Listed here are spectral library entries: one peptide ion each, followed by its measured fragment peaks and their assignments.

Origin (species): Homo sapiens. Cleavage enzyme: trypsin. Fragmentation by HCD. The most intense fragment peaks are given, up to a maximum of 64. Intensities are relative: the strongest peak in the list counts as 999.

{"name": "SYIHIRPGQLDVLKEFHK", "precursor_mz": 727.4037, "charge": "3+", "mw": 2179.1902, "mass": [223.108, 110.072, 909.012, 251.102, 129.102, 840.486, 147.113, 120.081, 136.076, 606.344, 644.041, 731.401, 900.512, 965.556, 679.033, 284.171, 721.400, 783.818, 501.247, 640.844, 102.055, 147.058, 857.366, 130.065, 678.706, 130.086, 431.241, 835.959, 690.380, 801.462, 836.475, 101.071, 685.039, 688.380, 159.091, 630.365, 783.965, 560.286, 845.471, 1018.047, 1017.563, 266.162, 900.005, 175.119, 156.077, 601.010, 844.966, 893.003, 770.433, 784.448, 615.256, 542.272, 130.032, 638.038, 767.932, 459.253, 266.125, 767.429, 684.708, 600.676, 285.136, 215.139, 669.708, 821.960], "height": [999, 898, 801, 679, 673, 402, 364, 360, 344, 339, 312, 307, 293, 292, 272, 265, 236, 223, 222, 217, 208, 208, 194, 182, 177, 177, 176, 173, 161, 160, 156, 153, 150, 149, 149, 148, 147, 146, 142, 138, 135, 133, 131, 127, 124, 122, 121, 118, 117, 117, 114, 110, 110, 110, 108, 107, 105, 104, 103, 102, 100, 100, 98, 98], "ann": ["a2", "immonium H", "y15++", "b2", "y1-H2O", "y14++", "y1", "immonium F", "immonium Y", "y15+++", "y16+++", "", "y15-NH3++", "y16++", "", "y2", "parent-H2O+++", "", "b4", "b11++", "immonium E", "", "", "", "", "y1-NH3", "y3", "", "b12++", "y6", "", "immonium Q", "", "y5", "", "", "", "y4", "", "", "b17++", "y2-H2O", "y15-H2O++", "", "", "", "", "", "b6", "y6-NH3", "", "y4-H2O", "", "", "", "", "", "", "", "", "int FH", "", "", ""]}
Match confidence: 0.99

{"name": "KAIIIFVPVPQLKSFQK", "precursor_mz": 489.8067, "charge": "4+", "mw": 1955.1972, "mass": [120.080, 455.086, 169.133, 975.560, 686.456, 197.128, 129.102, 539.386, 426.303, 226.117, 473.095, 147.112, 750.442, 586.337, 470.760, 573.374, 431.085, 637.364, 511.395, 509.266, 418.995, 422.240, 246.154, 413.075, 391.228, 159.091, 863.435, 869.264, 187.107, 100.839, 699.459, 503.821, 390.755, 136.076, 540.131, 137.069, 239.534, 193.029], "height": [999, 864, 863, 658, 638, 363, 332, 318, 316, 267, 224, 205, 162, 111, 107, 98, 91, 81, 80, 77, 74, 71, 69, 67, 66, 63, 62, 61, 59, 59, 55, 55, 55, 55, 54, 52, 51, 48], "ann": ["immonium F", "", "int VP-CO", "y8", "b6", "int VP", "y1-H2O", "b5", "b4", "int PQ", "", "y1", "y6", "y10++", "", "", "", "y5", "a5", "y4", "", "y3", "", "", "y10+++", "", "", "", "", "", "", "", "", "", "", "", "", ""]}
Match confidence: 0.99